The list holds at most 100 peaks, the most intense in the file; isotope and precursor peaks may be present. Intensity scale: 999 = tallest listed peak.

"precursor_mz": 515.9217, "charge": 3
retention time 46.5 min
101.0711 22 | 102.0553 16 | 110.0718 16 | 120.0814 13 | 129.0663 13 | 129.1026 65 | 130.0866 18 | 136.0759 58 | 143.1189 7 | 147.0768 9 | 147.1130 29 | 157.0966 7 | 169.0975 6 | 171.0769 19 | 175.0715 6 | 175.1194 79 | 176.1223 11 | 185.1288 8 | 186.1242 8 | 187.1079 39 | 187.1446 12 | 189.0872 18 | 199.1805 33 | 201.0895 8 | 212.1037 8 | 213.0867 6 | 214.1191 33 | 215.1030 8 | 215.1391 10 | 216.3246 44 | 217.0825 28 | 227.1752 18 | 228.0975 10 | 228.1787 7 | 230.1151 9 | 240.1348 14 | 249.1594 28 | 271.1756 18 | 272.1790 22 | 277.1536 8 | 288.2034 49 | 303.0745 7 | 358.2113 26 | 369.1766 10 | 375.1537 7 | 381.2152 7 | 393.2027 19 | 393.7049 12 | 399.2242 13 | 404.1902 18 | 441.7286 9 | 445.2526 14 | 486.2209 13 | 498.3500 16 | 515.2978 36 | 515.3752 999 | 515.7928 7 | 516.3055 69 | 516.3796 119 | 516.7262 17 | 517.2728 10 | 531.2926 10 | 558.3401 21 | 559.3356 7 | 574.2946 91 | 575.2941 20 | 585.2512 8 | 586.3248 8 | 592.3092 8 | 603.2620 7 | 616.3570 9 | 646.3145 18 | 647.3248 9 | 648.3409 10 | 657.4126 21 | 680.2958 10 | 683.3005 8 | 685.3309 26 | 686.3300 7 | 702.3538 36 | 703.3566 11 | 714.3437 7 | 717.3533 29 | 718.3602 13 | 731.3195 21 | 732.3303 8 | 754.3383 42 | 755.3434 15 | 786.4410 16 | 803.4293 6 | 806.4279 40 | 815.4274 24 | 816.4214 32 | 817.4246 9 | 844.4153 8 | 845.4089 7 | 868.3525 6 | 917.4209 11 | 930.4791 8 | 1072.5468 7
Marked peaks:
- y1 +R, 175.1194
- y3 +ND, 404.1902
- y5 +GL, 574.2946
- y6 +Q, 702.3538
- y7 +L, 815.4274
- y9 +EQ, 1072.5468
- b2 +TN[+0.9840], 217.0825
- b5 +EKE, 603.2620
- b6 +Q, 731.3195
- b7 +L, 844.4153
- y6-NH3, 685.3309
- y7-H2O 2+, 399.2242
- y10-NH3 2+, 592.3092
- y12-NH3 2+, 714.3437
- b5-H2O, 585.2512
- a2, 189.0872
- immonium Q, 101.0711
- immonium E, 102.0553
- y1 M+1, 176.1223
- y5 M+1, 575.2941
- y6-NH3 M+1, 686.3300
- y6 M+1, 703.3566
Peptide: TN[+0.9840]EKEQLQGLNDR
Reliability: 0.99
Alternative assignments: none close
Chemical formula: C62H104N20O26; Monoisotopic mass: 1544.7431 Da; Error: +0.1 ppm; Protein: Alpha-internexin (INA, Q16352); Observed mass: 1544.743 Da; Residues whose order the peaks leave open: T1-N2, E3-K4, G9-L10, N11-D12

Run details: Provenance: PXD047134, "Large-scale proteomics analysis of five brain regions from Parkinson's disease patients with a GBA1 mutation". The specimen is from Homo sapiens. Experimental condition: material: brain tissue; clinical group: idiopathic Parkinson's disease. Cleaved with trypsin. The peptide ions were fragmented by HCD; the mass spectrometer was Q Exactive HF.